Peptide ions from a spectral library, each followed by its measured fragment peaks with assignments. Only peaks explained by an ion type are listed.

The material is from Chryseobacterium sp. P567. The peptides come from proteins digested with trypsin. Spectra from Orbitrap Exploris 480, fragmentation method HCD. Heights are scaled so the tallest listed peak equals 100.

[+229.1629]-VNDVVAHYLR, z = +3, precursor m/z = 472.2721
110.0712 27 imm H
112.0868 1 imm R-NH3
136.0757 2 imm Y
158.0926 2 y1-NH3+
175.1191 14 y1+
181.1087 3 AH-CO internal
209.1035 10 AH internal
230.1703 4 whole tag
249.1598 3 YL-CO internal
271.1764 2 y2-NH3+
273.1347 4 HY-CO internal
277.1560 2 YL internal
288.2034 5 y2+
294.6665 21 y4++
301.1300 5 HY internal
301.2435 2 a1+
308.1718 3 VAH internal
329.2389 6 b1+
330.1852 7 y5++
372.1669 6 AHY internal
379.7200 1 y6++
434.2405 3 y3-NH3+
443.2819 12 b2+
451.2668 23 y3+
541.2819 2 b3-NH3+
558.3089 100 b3+
571.2988 4 y4-NH3+
588.3258 24 y4+
629.3828 3 a4+
642.3370 3 y5-NH3+
657.3773 36 b4+
659.3628 39 y5+
728.4506 1 a5+
756.4453 12 b5+
758.4308 17 y6+
827.4821 6 b6+
857.5009 1 y7+
1086.5696 1 y9+
Certainty: 0.99

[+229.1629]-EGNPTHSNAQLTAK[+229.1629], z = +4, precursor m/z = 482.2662
110.0711 50 imm H
145.0970 12 TA-CO internal
173.0919 5 TA internal
187.1438 5 LT-CO internal
197.1285 4 LT-H2O internal
215.1390 3 LT internal
224.1605 3 y2++
225.0981 5 HS internal
230.1700 21 whole tag
273.1181 4 SNA internal
274.6838 3 y3++
359.2113 5 b1+
376.2757 72 y1+
410.1789 5 HSNA internal
416.2343 8 b2+
424.2173 9 b6-H2O++
433.2222 18 b6++
447.3128 100 y2+
467.7331 10 b7-H2O++
476.7378 22 b7++
502.2847 6 a3+
524.7541 35 b8-H2O++
530.2769 39 b3+
530.3494 4 y3-H2O+
533.7595 55 b8++
548.3604 70 y3+
560.2727 8 b9-H2O++
560.7712 10 b9-H2O++ M+1
569.2781 71 b9++
624.2986 6 b10-H2O++
624.7963 12 b10-NH3++
633.3069 40 b10++
643.4332 8 y4-H2O+
661.4442 14 y4+
700.3818 7 a5+
710.3663 10 b5-H2O+
728.3775 31 b5+
865.4373 8 b6+
Certainty: 0.99

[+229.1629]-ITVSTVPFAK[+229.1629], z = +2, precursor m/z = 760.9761
120.0807 1 imm F
173.1285 1 TV-CO internal
201.1235 1 TV internal
230.1700 50 whole tag
315.2591 19 a1+
316.1660 2 PFA internal
343.2540 25 b1+
376.2755 19 y1+
416.3065 2 a2+
426.2920 2 b2-H2O+
444.3017 22 b2+
447.3126 13 y2+
515.3748 5 a3+
525.3593 4 b3-H2O+
543.3700 15 b3+
594.3809 4 y3+
602.4070 1 a4+
612.3906 2 b4-H2O+
630.4017 14 b4+
691.4333 100 y4+
703.4534 4 a5+
713.4387 17 b5-H2O+
731.4490 29 b5+
751.9709 7 p-H2O++
790.5008 12 y5+
802.5220 6 a6+
812.5064 16 b6-H2O+
830.5161 32 b6+
891.5485 8 y6+
960.5668 1 y7-H2O+
978.5806 20 y7+
1074.6377 3 b8+
1077.6494 7 y8+
1145.6772 3 b9+
1178.6967 17 y9+
Certainty: 0.99

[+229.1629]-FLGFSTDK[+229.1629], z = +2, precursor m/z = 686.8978
120.0806 4 imm F
230.1700 100 whole tag
349.2435 24 a1+
376.2756 68 y1+
377.2385 57 b1+
462.3277 10 a2+
490.3224 30 b2+
491.2990 9 y2+
547.3436 22 b3+
592.3498 13 y3+
666.4174 13 a4+
677.8913 8 p-H2O++
679.3818 25 y4+
694.4119 17 b4+
753.4460 2 a5+
781.4433 12 b5+
826.4494 11 y5+
854.4933 2 a6+
864.4832 2 b6-H2O+
865.4645 1 y6-H2O+
882.4883 5 b6+
883.4706 43 y6+
978.5427 2 y7-H2O+
979.5118 1 b7-H2O+
996.5549 37 y7+
997.5179 35 b7+
Certainty: 0.99

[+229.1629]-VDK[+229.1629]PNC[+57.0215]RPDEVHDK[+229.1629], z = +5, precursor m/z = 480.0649
110.0712 100 imm H
133.0429 2 imm C(cam)
230.1703 25 whole tag
237.1346 3 VH internal
253.0929 3 HD internal
314.6847 32 y3++
342.1295 2 PDE internal
364.2191 8 y4++
376.2759 31 y1+
401.2656 13 b3++
428.7401 2 y5++
443.5889 5 b7+++
444.2658 9 b2+
476.6628 3 p-NH3^5
491.3028 63 y2+
506.8128 6 b5++
514.2819 46 b9+++
534.7800 6 y7++
557.2961 79 b10+++
590.3190 30 b11+++
628.3619 9 y3+
656.3710 2 b7-NH3++
798.3957 2 y11++
835.4395 5 b10++
Certainty: 0.99

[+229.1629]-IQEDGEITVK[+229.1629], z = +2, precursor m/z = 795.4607
230.1700 100 whole tag
258.1081 2 QE internal
315.2591 30 a1+
343.2542 44 b1+
376.2756 61 y1+
443.3184 2 a2+
471.3125 25 b2+
475.3443 22 y2+
572.3608 7 a3+
576.3913 37 y3+
600.3548 16 b3+
689.4752 20 y4+
715.3818 61 b4+
772.3973 6 b5+
786.4550 19 p-H2O++
818.5198 5 y5+
873.4502 9 a6+
875.5387 54 y6+
901.4450 48 b6+
972.5574 2 y7-H2O+
986.5361 4 a7+
990.5651 18 y7+
1014.5287 26 b7+
1097.5686 10 b8-H2O+
1101.5999 3 y8-H2O+
1115.5773 22 b8+
1119.6084 18 y8+
1186.6503 3 a9+
1196.6365 11 b9-H2O+
1214.6460 17 b9+
1229.6558 5 y9-H2O+
1230.6420 9 y9-NH3+
1247.6665 30 y9+
Certainty: 0.99